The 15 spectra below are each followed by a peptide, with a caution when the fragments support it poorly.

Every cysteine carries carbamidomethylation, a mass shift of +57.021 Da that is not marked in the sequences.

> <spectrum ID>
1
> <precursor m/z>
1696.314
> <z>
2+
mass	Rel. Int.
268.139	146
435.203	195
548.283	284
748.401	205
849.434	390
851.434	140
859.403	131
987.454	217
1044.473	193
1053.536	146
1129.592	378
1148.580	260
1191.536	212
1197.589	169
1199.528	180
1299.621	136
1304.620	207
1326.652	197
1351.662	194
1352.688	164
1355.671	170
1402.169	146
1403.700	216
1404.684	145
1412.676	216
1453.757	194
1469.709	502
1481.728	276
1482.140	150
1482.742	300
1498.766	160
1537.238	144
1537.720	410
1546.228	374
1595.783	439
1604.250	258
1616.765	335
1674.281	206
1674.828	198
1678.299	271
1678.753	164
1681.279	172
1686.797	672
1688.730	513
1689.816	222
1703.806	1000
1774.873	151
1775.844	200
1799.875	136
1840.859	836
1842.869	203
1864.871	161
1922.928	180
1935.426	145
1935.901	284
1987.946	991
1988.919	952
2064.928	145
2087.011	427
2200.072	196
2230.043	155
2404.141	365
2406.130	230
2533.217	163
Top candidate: LADQCTGLQGFLVFHSFGGGTGSGFTSLLMER isolated at M+1, confident
Peak labels:
| m/z | ion |
|---|---|
| 435.203 | y3+ |
| 548.283 | y4+ |
| 748.401 | y6+ |
| 849.434 | y7+ |
| 859.403 | b8+ |
| 987.454 | b9+ |
| 1044.473 | b10+ |
| 1053.536 | y9+ |
| 1191.536 | b11+ |
| 1197.589 | y11+ |
| 1304.620 | b12+ |
| 1351.662 | y26++ |
| 1355.671 | y13+ |
| 1402.169 | y27++ |
| 1403.700 | b13+ |
| 1404.684 | b13+ isotope |
| 1412.676 | y14+ |
| 1469.709 | y15+ |
| 1537.238 | y29-H2O++ |
| 1537.720 | y29-NH3++ |
| 1546.228 | y29++ |
| 1616.765 | y16+ |
| 1686.797 | prec-H2O++ |
| 1703.806 | y17+ |
| 1774.873 | b16+ |
| 1840.859 | y18+ |
| 1987.946 | y19+ |
| 1988.919 | y19+ isotope |
| 2087.011 | y20+ |
| 2200.072 | y21+ |
| 2404.141 | y23+ |

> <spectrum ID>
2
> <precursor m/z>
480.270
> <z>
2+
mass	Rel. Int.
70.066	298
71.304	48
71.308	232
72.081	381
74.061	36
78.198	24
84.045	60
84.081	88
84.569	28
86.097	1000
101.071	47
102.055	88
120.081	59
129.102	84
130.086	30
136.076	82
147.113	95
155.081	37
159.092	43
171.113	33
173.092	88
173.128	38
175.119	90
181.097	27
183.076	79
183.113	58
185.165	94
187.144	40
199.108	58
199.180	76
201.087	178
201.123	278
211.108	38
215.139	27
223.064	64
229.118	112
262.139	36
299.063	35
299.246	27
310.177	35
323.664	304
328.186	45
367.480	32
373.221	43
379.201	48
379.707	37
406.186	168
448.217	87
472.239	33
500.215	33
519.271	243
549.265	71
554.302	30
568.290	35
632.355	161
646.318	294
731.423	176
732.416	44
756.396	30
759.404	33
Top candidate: EVVILACR, confident
Protein's organism: Homo sapiens
Peak labels:
| m/z | ion |
|---|---|
| 72.081 | Imm-V |
| 84.045 | Imm-E-H2O |
| 86.097 | Imm-L/I |
| 102.055 | a1+ |
| 175.119 | y1+ |
| 201.123 | a2+ |
| 211.108 | b2-H2O+ |
| 229.118 | b2+ |
| 310.177 | b3-H2O+ |
| 328.186 | b3+ |
| 406.186 | y3+ |
| 519.271 | y4+ |
| 632.355 | y5+ |
| 731.423 | y6+ |
| 732.416 | y6+ isotope |

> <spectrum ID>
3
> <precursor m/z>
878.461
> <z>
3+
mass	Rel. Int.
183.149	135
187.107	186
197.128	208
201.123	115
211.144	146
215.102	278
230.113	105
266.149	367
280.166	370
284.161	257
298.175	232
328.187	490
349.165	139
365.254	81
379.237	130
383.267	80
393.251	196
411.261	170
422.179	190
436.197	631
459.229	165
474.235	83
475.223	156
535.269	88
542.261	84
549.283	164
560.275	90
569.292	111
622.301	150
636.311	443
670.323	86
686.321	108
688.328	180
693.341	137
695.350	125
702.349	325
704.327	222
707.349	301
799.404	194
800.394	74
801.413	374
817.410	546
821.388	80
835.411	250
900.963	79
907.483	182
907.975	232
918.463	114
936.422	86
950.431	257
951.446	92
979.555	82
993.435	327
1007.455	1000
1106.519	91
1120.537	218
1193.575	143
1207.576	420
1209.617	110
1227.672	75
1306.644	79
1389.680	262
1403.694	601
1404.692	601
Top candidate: no confident match

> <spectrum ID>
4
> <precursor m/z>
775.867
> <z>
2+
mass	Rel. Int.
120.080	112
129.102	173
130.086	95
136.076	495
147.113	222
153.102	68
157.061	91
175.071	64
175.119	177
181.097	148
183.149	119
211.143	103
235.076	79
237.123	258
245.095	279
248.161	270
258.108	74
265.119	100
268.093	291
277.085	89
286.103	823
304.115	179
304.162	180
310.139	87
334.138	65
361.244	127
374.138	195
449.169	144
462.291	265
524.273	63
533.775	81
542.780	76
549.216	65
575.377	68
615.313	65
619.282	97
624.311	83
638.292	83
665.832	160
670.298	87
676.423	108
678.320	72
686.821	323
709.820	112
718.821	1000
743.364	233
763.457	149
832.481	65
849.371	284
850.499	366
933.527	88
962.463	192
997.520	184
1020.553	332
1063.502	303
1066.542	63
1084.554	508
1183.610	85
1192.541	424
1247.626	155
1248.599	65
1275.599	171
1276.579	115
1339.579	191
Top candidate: IPM[+15.9949]ETLETWEER isolated at M+1, confident
Protein's organism: Homo sapiens
Peak labels:
| m/z | ion |
|---|---|
| 175.119 | y1+ |
| 183.149 | a2+ |
| 211.143 | b2+ |
| 304.162 | y2+ |
| 374.138 | internal-PM[+15.9949]E |
| 524.273 | b5-CH4SO+ |
| 619.282 | y4+ |
| 638.292 | y10-CH4SO++ |
| 670.298 | y10++ |
| 686.821 | y11-CH4SO++ |
| 709.820 | y11-H2O++ |
| 718.821 | y11++ |
| 743.364 | prec-CH4SO++ |
| 849.371 | y6+ |
| 962.463 | y7+ |
| 1063.502 | y8+ |
| 1192.541 | y9+ |
| 1339.579 | y10+ |

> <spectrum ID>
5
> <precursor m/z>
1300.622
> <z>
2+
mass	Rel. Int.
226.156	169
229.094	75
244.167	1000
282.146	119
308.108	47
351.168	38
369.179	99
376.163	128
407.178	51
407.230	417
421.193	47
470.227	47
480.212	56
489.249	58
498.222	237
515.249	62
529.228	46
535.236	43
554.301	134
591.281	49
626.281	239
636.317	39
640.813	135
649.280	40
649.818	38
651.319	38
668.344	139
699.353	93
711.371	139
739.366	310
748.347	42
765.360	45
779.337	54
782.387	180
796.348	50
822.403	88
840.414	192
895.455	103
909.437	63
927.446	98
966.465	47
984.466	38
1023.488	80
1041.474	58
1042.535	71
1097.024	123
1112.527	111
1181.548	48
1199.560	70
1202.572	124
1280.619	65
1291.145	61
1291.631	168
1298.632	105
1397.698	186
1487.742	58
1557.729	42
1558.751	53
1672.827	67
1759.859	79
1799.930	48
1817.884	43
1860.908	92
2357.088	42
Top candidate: no peptide assigned

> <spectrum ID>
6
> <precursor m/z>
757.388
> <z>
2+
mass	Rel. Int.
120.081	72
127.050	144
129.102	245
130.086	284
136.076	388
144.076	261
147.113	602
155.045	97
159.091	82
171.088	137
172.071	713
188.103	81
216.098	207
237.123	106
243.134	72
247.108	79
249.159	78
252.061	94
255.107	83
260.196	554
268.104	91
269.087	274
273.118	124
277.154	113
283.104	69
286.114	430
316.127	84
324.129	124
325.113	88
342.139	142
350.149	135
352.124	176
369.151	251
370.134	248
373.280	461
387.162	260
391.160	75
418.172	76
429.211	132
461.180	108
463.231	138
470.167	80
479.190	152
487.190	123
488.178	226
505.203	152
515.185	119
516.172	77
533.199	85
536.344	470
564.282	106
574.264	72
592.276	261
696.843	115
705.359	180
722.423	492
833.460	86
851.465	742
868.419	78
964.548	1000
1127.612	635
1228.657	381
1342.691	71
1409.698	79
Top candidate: no reliable match

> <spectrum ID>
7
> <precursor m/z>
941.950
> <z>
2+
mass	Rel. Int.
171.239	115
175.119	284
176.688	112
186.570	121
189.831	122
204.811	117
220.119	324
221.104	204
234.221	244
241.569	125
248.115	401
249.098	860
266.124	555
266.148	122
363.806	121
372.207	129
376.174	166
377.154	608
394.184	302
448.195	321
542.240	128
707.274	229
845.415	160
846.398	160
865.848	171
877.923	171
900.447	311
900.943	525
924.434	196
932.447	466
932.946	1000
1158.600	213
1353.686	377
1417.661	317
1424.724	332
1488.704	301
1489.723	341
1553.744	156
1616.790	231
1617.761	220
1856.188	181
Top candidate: unassigned

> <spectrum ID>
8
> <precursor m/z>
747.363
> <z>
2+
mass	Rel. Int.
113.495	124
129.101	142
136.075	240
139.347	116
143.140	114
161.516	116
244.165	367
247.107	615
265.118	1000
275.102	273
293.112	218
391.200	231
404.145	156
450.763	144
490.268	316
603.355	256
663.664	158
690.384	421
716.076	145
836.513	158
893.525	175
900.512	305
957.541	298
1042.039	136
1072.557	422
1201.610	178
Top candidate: EYEDGPLSLVM[+15.9949]PK, confident
Protein's organism: Homo sapiens
Peak labels:
| m/z | ion |
|---|---|
| 129.101 | y1-H2O+ |
| 136.075 | Imm-Y |
| 244.165 | y2+ |
| 247.107 | internal-VM[+15.9949] |
| 265.118 | a2+ |
| 275.102 | b2-H2O+ |
| 293.112 | b2+ |
| 391.200 | y3+ |
| 404.145 | b3-H2O+ |
| 450.763 | y8++ |
| 490.268 | y4+ |
| 603.355 | y5+ |
| 690.384 | y6+ |
| 836.513 | y8-CH4SO+ |
| 900.512 | y8+ |
| 957.541 | y9+ |
| 1201.610 | y11+ |

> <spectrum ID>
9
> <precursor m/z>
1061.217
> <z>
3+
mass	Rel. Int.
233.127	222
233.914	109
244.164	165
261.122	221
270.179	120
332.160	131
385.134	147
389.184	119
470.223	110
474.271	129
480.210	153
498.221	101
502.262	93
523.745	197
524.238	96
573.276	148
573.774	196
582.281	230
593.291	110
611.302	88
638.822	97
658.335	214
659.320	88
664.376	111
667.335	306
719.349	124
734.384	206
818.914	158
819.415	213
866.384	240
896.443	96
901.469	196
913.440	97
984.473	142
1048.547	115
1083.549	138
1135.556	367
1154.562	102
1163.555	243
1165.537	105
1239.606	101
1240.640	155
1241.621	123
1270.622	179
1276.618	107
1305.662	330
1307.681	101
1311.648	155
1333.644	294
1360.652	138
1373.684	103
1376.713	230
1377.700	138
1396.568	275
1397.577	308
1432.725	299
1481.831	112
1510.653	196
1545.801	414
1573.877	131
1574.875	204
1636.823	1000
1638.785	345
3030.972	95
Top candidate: unidentified

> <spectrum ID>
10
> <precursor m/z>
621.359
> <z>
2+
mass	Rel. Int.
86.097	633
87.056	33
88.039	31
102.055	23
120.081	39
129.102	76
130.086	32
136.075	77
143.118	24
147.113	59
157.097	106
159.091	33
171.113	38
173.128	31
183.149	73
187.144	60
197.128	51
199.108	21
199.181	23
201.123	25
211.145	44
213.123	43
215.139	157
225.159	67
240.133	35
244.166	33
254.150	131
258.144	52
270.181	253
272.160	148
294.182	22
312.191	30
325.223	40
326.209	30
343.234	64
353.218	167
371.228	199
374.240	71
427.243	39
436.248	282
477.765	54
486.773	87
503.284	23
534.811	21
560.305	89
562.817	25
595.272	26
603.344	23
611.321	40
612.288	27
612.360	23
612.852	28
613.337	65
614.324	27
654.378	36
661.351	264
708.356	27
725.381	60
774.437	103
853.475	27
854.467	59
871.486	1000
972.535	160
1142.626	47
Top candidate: [+42.0106]-KVTPIDTGQLK, likely; or K[+42.0106]VTPIDTGQLK, unlikely
Peak labels under the best match:
| m/z | ion |
|---|---|
| 86.097 | Imm-L/I |
| 88.039 | Imm-D |
| 129.102 | y1-H2O+ |
| 130.086 | y1-NH3+ |
| 143.118 | a1+ |
| 147.113 | y1+ |
| 171.113 | b1+ |
| 173.128 | internal-VT-CO |
| 183.149 | internal-PI-CO |
| 199.108 | internal-TP |
| 201.123 | internal-VT |
| 211.145 | internal-PI |
| 270.181 | b2+ |
| 294.182 | internal-TPI-H2O |
| 312.191 | internal-TPI |
| 343.234 | a3+ |
| 353.218 | b3-H2O+ |
| 371.228 | b3+ |
| 427.243 | y8-H2O++ |
| 436.248 | y8++ |
| 477.765 | y9-H2O++ |
| 486.773 | y9++ |
| 661.351 | y6+ |
| 774.437 | y7+ |
| 853.475 | y8-H2O+ |
| 854.467 | b8+ |
| 871.486 | y8+ |
| 972.535 | y9+ |

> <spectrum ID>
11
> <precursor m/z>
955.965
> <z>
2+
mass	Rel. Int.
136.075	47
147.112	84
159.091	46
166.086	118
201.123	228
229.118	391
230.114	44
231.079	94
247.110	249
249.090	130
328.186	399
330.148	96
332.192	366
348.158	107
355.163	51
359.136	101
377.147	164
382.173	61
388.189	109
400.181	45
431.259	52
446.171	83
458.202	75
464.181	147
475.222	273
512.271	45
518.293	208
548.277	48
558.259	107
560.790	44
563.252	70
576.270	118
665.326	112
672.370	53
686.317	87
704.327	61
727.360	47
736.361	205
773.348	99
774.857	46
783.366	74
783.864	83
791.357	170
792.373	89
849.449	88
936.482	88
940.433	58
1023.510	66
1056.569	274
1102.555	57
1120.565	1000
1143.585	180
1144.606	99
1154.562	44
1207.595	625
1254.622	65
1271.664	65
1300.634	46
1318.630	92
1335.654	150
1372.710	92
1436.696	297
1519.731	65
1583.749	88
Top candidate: unidentified

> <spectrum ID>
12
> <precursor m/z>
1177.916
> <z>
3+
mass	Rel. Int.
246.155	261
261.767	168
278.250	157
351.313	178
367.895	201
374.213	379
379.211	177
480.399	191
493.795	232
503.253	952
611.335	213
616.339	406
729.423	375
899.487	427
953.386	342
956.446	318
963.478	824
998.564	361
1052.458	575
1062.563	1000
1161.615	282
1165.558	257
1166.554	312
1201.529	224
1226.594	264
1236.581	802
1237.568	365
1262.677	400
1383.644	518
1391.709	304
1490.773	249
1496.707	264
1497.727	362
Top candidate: IHQTEGDGDVLAFLTGQEEVETVVSM[+15.9949]LIEQAR isolated at M+1, confident
Protein's organism: Homo sapiens
Peak labels:
| m/z | ion |
|---|---|
| 246.155 | y2+ |
| 374.213 | y3+ |
| 379.211 | b3+ |
| 503.253 | y4+ |
| 616.339 | y5+ |
| 729.423 | y6+ |
| 899.487 | y8-CH4SO+ |
| 953.386 | b9+ |
| 956.446 | b18++ |
| 963.478 | y8+ |
| 998.564 | y9-CH4SO+ |
| 1052.458 | b10+ |
| 1062.563 | y9+ |
| 1161.615 | y10+ |
| 1165.558 | b11+ |
| 1166.554 | b11+ isotope |
| 1226.594 | b23-NH3++ |
| 1236.581 | b12+ |
| 1237.568 | b12+ isotope |
| 1262.677 | y11+ |
| 1383.644 | b13+ |
| 1391.709 | y12+ |
| 1490.773 | y13+ |
| 1496.707 | b14+ |
| 1497.727 | b14+ isotope |

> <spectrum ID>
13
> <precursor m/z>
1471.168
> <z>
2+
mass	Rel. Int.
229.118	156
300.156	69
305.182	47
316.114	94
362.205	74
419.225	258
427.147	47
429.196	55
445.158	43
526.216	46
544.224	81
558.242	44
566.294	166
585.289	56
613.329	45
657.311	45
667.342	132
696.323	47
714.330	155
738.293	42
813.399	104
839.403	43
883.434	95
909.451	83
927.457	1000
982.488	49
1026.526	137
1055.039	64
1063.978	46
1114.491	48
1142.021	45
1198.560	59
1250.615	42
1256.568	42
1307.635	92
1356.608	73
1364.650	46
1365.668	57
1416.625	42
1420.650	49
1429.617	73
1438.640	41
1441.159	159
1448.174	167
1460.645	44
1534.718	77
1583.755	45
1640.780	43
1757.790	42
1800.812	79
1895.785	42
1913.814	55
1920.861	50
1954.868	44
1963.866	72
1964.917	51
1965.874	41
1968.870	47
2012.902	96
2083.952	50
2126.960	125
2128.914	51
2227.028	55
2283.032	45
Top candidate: not identified

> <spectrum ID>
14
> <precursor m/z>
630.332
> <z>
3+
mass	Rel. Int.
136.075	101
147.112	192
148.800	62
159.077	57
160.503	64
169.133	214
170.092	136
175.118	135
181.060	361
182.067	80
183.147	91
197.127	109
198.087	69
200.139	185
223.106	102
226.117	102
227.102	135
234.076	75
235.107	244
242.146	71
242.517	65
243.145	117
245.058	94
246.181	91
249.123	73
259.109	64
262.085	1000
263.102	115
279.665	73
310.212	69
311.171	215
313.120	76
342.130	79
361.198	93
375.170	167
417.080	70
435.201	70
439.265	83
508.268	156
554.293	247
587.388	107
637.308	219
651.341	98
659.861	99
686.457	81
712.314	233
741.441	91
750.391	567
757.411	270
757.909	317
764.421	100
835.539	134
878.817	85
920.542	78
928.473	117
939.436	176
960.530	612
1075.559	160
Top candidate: NM[+15.9949]IPVNKDPILEFWR isolated at M+1, confident
Protein's organism: Homo sapiens
Peak labels:
| m/z | ion |
|---|---|
| 169.133 | internal-PV-CO |
| 175.118 | y1+ |
| 197.127 | internal-PV |
| 198.087 | b2-CH4SO+ |
| 243.145 | internal-NK |
| 245.058 | b2-NH3+ |
| 262.085 | b2+ |
| 310.212 | internal-IPV |
| 311.171 | b3-CH4SO+ |
| 361.198 | y2+ |
| 375.170 | b3+ |
| 439.265 | internal-PVNK |
| 508.268 | y3+ |
| 554.293 | internal-PVNKD |
| 637.308 | y4+ |
| 651.341 | internal-PVNKDP |
| 750.391 | y5+ |
| 757.411 | y12++ |
| 757.909 | y12++ isotope |
| 960.530 | y7+ |
| 1075.559 | y8+ |

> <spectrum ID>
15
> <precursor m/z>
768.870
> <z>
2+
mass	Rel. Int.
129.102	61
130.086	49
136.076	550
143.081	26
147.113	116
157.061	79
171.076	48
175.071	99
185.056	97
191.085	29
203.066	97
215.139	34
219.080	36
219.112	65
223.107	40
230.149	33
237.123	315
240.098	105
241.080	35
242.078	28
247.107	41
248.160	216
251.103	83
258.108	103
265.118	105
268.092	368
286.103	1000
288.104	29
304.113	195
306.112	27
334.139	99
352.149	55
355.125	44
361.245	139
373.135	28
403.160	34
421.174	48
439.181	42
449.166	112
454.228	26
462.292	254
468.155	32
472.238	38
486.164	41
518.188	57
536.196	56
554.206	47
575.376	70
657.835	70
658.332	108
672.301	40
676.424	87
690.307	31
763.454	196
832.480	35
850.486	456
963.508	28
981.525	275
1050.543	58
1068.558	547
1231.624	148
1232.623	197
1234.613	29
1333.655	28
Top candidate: no confident match

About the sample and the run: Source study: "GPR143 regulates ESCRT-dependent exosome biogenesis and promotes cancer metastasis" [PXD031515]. Species: Homo sapiens. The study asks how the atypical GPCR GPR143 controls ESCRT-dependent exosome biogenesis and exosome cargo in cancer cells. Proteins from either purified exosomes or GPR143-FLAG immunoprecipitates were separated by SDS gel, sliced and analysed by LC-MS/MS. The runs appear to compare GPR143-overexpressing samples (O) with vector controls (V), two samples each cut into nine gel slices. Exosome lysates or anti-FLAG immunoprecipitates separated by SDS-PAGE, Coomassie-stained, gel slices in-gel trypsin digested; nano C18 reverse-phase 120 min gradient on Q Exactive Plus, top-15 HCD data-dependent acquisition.